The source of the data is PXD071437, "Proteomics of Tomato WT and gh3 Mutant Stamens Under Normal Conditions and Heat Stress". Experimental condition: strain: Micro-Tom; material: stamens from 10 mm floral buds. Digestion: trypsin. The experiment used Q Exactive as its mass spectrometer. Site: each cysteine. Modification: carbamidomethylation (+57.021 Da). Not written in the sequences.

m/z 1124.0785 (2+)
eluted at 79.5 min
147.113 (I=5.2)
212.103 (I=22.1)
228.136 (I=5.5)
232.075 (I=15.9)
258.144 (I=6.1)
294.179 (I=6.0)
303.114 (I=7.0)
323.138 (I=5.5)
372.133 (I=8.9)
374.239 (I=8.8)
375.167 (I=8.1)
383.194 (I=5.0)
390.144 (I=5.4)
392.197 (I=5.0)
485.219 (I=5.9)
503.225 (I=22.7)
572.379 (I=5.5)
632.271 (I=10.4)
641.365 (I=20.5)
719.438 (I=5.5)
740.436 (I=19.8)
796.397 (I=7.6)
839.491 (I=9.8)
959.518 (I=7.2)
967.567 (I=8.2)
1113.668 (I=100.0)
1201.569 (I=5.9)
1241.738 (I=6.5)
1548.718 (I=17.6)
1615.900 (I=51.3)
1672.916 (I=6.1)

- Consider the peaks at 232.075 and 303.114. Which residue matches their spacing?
  The observed gap, 71.039, agrees with the residue mass of alanine (A), 71.037.

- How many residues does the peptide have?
  20 residues.

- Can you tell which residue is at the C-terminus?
  K, lysine.

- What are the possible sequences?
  {"ACASLEPNYQPPVTFVVVQK": "99%"}

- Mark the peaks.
  1113.668 y10, 1615.900 y14, 503.225 b5, 212.103 int PN, 641.365 int PPVTFV, 232.075 b2, 632.271 b6, 372.133 b4-H2O, 374.239 y3, 375.167 int PNY, 303.114 b3, 1241.738 y11, 258.144 y2-NH3, 294.179 int PPV, 485.219 b5-H2O, 228.136 int VQ, 719.438 y6, 572.379 y5, 390.144 b4, 147.113 y1

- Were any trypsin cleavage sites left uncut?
  Count: 0.